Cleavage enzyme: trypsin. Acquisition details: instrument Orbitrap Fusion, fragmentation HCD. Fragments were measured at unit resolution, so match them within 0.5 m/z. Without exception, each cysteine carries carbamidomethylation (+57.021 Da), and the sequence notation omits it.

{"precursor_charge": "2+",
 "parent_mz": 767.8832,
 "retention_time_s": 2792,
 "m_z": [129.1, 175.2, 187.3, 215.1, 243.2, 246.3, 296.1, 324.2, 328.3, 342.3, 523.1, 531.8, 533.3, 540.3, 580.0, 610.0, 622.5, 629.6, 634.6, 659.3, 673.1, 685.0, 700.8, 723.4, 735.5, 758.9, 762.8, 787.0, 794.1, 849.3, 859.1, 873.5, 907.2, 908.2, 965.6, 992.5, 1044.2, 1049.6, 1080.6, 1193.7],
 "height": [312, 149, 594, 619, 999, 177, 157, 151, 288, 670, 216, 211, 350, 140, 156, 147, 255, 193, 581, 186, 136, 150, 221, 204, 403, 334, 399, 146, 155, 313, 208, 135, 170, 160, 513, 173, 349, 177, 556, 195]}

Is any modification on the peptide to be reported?
No modification to report.

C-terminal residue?
Arginine, i.e. R.

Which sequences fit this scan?
EIVLDTETTGTEAR (prob. 0.99)

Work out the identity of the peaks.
[(175.2, "y1"), (246.3, "y2"), (533.3, "y5"), (634.6, "y6"), (735.5, "y7"), (965.6, "y9"), (1080.6, "y10"), (1193.7, "y11"), (243.2, "b2"), (342.3, "b3"), (531.8, "y10-H2O^2+"), (324.2, "b3-H2O"), (215.1, "a2"), (873.5, "a8"), (758.9, "precursor-H2O^2+")]

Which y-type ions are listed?
y1, y2, y5, y6, y7, y9, y10 and y11.

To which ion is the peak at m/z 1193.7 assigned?
mz=1193.7; ion=y11; description=the last 11 residues (LDTETTGTEAR), charge 1+

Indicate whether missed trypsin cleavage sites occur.
Missed sites: 0.